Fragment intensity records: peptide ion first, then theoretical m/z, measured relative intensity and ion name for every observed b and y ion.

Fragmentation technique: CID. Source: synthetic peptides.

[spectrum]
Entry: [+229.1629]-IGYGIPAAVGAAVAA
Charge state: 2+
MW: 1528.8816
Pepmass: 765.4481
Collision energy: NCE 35
m/z | Intensität | Zuordnung
459.26 | 0.12 | y_6
733.44 | 1.00 | b_5
797.45 | 0.62 | y_10
972.57 | 0.25 | b_8
1071.64 | 0.50 | b_9
1199.70 | 0.12 | b_11
1270.74 | 0.12 | b_12

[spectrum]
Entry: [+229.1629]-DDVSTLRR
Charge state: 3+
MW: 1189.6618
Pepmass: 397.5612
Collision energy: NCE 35
m/z | Intensität | Zuordnung
175.12 | 0.08 | y_1
222.66 | 0.01 | y_3++
273.18 | 0.02 | y_4++
316.70 | 0.04 | y_5++
331.22 | 0.02 | y_2
345.20 | 0.05 | b_1
366.23 | 1.00 | y_6++
423.74 | 0.09 | y_7++
444.30 | 0.02 | y_3
460.22 | 0.64 | b_2
508.78 | 0.10 | b_7++
545.35 | 0.02 | y_4
559.29 | 0.06 | b_3
632.38 | 0.01 | y_5
646.32 | 0.02 | b_4

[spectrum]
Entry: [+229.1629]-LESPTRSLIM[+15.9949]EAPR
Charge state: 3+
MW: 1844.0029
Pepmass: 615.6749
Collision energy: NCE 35
m/z | Intensität | Zuordnung
343.25 | 0.50 | b_1
457.27 | 0.33 | b_6++
472.30 | 0.50 | b_2
687.39 | 0.33 | b_10++
751.91 | 1.00 | b_11++
787.43 | 0.33 | b_12++
845.45 | 0.50 | y_7

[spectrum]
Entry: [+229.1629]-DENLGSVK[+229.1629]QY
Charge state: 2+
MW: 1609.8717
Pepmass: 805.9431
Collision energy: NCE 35
m/z | Intensität | Zuordnung
345.20 | 0.14 | b_1
474.24 | 0.12 | b_2
512.31 | 0.02 | y_7++
588.28 | 0.16 | b_3
633.85 | 0.07 | y_9++
651.38 | 0.33 | b_8++
667.40 | 0.16 | y_3
701.37 | 0.32 | b_4
715.41 | 1.00 | b_9++
758.39 | 0.08 | b_5
766.47 | 0.11 | y_4
845.42 | 0.09 | b_6
853.50 | 0.07 | y_5
910.52 | 0.26 | y_6
944.49 | 0.10 | b_7
1023.60 | 0.10 | y_7
1137.65 | 0.17 | y_8
1266.69 | 0.10 | y_9
1301.75 | 0.02 | b_8

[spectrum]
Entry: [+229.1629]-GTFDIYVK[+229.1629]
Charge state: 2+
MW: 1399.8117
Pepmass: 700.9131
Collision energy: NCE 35
m/z | Intensität | Zuordnung
287.19 | 0.03 | b_1
376.28 | 0.29 | y_1
388.24 | 0.05 | b_2
475.34 | 0.15 | y_2
507.30 | 0.03 | y_6++
535.31 | 0.05 | b_3
638.41 | 0.23 | y_3
650.33 | 1.00 | b_4
751.49 | 0.78 | y_4
763.42 | 0.17 | b_5
866.52 | 0.11 | y_5
926.48 | 0.24 | b_6
1013.59 | 0.09 | y_6
1025.55 | 0.23 | b_7
1114.63 | 0.05 | y_7

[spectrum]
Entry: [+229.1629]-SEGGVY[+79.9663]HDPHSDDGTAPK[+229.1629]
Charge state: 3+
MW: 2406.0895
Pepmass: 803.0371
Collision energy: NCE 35
m/z | Intensität | Zuordnung
376.28 | 0.08 | y_1
446.24 | 0.05 | b_2
473.33 | 0.19 | y_2
503.27 | 0.04 | b_3
520.23 | 0.02 | b_7++
544.37 | 0.04 | y_3
560.29 | 0.03 | b_4
577.74 | 0.09 | b_8++
578.79 | 0.06 | y_9++
626.27 | 0.04 | b_9++
627.32 | 1.00 | y_10++
645.41 | 0.03 | y_4
659.36 | 0.03 | b_5
684.83 | 0.06 | y_11++
694.80 | 0.06 | b_10++
702.43 | 0.15 | y_5
738.31 | 0.03 | b_11++
753.36 | 0.04 | y_12++
795.82 | 0.04 | b_12++
817.46 | 0.05 | y_6
853.34 | 0.21 | b_13++
874.88 | 0.03 | y_13++
881.85 | 0.03 | b_14++
902.39 | 0.02 | b_6
924.41 | 0.05 | y_14++
932.49 | 0.06 | y_7
967.89 | 0.03 | b_16++
981.43 | 0.02 | y_16++
1019.52 | 0.12 | y_8
1039.44 | 0.03 | b_7
1154.47 | 0.70 | b_8
1156.58 | 0.13 | y_9
1253.63 | 0.04 | y_10

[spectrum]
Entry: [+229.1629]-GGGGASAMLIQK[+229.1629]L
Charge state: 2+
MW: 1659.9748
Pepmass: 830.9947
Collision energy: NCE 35
m/z | Intensität | Zuordnung
287.19 | 0.03 | b_1
344.21 | 0.03 | b_2
401.23 | 0.04 | b_3
458.26 | 0.09 | b_4
487.82 | 0.02 | y_6++
489.36 | 0.23 | y_2
529.29 | 0.13 | b_5
616.33 | 0.17 | b_6
617.42 | 0.39 | y_3
659.39 | 0.06 | y_11++
687.36 | 0.24 | b_7
687.90 | 0.08 | y_12++
730.50 | 0.26 | y_4
765.45 | 1.00 | b_12++
818.40 | 0.23 | b_8
843.59 | 0.17 | y_5
931.49 | 0.40 | b_9
974.63 | 0.17 | y_6
1044.57 | 0.35 | b_10
1045.66 | 0.32 | y_7
1132.70 | 0.15 | y_8
1172.63 | 0.20 | b_11
1203.73 | 0.03 | y_9
1260.75 | 0.04 | y_10
1317.78 | 0.03 | y_11
1374.80 | 0.05 | y_12

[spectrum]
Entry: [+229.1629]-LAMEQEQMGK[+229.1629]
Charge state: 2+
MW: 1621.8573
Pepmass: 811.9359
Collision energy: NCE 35
m/z | Intensität | Zuordnung
343.25 | 0.45 | b_1
376.28 | 0.48 | y_1
414.29 | 0.45 | b_2
433.30 | 0.45 | y_2
545.33 | 0.57 | b_3
564.34 | 0.47 | y_3
640.81 | 0.23 | y_9++
674.37 | 1.00 | b_4
692.40 | 0.63 | y_4
802.43 | 0.89 | b_5
821.44 | 0.25 | y_5
931.48 | 0.54 | b_6
949.50 | 0.75 | y_6
1059.53 | 0.26 | b_7
1078.54 | 0.46 | y_7
1190.57 | 0.35 | b_8
1209.58 | 0.52 | y_8
1247.60 | 0.26 | b_9
1280.62 | 0.80 | y_9

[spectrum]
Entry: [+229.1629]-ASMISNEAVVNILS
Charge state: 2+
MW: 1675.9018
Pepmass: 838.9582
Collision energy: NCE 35
m/z | Intensität | Zuordnung
301.21 | 0.08 | b_1
446.26 | 0.17 | y_4
519.28 | 0.08 | b_3
545.33 | 0.25 | y_5
632.36 | 0.33 | b_4
644.40 | 0.25 | y_6
715.43 | 0.33 | y_7
719.40 | 0.17 | b_5
962.48 | 0.17 | b_7
1033.52 | 0.25 | b_8
1045.55 | 0.17 | y_10
1132.59 | 0.67 | b_9
1231.66 | 1.00 | b_10
1345.70 | 0.17 | b_11
1458.78 | 0.08 | b_12